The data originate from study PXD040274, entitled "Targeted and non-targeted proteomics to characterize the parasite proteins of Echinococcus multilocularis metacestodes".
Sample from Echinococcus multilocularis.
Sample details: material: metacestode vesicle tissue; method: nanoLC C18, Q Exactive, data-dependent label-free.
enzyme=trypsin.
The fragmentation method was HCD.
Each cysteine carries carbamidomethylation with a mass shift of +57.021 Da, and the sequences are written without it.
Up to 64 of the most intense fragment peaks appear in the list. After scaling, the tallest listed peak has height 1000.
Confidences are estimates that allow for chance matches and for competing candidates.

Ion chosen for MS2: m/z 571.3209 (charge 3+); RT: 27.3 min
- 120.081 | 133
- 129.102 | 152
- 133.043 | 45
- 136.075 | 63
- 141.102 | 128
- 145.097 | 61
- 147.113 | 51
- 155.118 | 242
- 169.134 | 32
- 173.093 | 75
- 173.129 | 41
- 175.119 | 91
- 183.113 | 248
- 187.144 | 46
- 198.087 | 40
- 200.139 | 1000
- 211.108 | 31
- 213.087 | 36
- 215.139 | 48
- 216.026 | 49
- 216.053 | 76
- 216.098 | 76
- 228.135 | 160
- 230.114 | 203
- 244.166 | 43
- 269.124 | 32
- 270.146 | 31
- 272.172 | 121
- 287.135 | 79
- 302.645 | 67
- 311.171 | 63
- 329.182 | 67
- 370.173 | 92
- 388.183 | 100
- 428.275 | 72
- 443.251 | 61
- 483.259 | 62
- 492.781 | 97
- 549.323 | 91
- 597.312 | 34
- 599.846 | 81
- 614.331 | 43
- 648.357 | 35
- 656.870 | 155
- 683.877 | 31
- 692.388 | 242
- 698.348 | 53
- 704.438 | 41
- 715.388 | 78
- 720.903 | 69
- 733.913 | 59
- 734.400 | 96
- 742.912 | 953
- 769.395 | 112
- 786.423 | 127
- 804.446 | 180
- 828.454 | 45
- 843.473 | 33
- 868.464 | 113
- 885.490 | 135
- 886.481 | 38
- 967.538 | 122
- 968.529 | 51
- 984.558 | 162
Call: NITANTIVVATGERPR, probability 99%
PTMs: none
Elemental formula: C72H126N24O24
Monoisotopic mass: 1710.9377 Da
Mass error: +1.9 ppm
Explained intensity: 73%
Taxon: Echinococcus multilocularis
Measured neutral mass: 1710.941 Da
Annotated peaks:
  145.097 int. TA-CO
  173.093 int. TA
  175.119 y1
  187.144 int. IT-CO
  198.087 int. NT-H2O
  200.139 a2
  211.108 b2-NH3
  215.139 int. IT
  216.098 int. NT
  228.135 b2
  230.114 int. ATG
  269.124 int. TAN-H2O
  272.172 y2
  287.135 int. TAN
  311.171 b3-H2O
  329.182 b3
  388.183 int. TANT
  428.275 y3
  443.251 y8^2
  492.781 y9^2
  549.323 y10^2
  597.312 y5-NH3
  599.846 y11^2
  614.331 y5
  648.357 y12-NH3^2
  656.870 y12^2
  683.877 y13-NH3^2
  692.388 y13^2
  698.348 y6-NH3
  715.388 y6
  720.903 b14^2
  733.913 y14-H2O^2
  734.400 y14-NH3^2
  742.912 y14^2
  769.395 y7-NH3
  786.423 y7
  868.464 y8-NH3
  885.490 y8
  967.538 y9-NH3
  984.558 y9